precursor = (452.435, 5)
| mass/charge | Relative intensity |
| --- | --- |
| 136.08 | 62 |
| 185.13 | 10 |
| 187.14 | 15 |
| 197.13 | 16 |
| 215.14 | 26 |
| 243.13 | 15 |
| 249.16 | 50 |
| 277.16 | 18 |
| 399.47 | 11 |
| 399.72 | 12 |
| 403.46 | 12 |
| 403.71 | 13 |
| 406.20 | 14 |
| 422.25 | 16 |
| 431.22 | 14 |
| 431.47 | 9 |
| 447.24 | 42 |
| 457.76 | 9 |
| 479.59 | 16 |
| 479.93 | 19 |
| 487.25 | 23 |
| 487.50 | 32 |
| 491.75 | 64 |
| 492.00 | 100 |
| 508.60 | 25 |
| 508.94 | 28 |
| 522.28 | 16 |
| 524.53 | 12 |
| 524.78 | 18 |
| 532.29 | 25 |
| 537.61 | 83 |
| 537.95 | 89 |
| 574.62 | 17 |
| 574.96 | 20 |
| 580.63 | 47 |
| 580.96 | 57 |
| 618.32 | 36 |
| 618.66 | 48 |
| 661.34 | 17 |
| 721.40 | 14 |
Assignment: YLELESSGHRNEVRLHYR
Confidence: 0.90
Runners-up: none
Modifications: none
Chemical formula: C98H152N32O30
Theoretical neutral mass: 2257.1352 Da
Species: Homo sapiens
Stretches of unproven order: Y1-L2, G8-E12, V13-R18
Peak annotations:
- y13(3+)+i, 537.95
- y13(3+), 537.61
- Y immonium, 136.08
- y14(3+)+i, 580.96
- a2, 249.16
- y15(3+)+i, 618.66
- y14(3+), 580.63
- y15(3+), 618.32
- y12(3+)+i, 508.94
- y12(3+), 508.60
- y11(3+)+i, 479.93
- b2, 277.16
- y16(3+), 661.34
- y6(2+), 422.25
- y11(3+), 479.59
- b3, 406.20

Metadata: Derived from Homo sapiens. The digestion used trypsin. Fragmentation technique: HCD.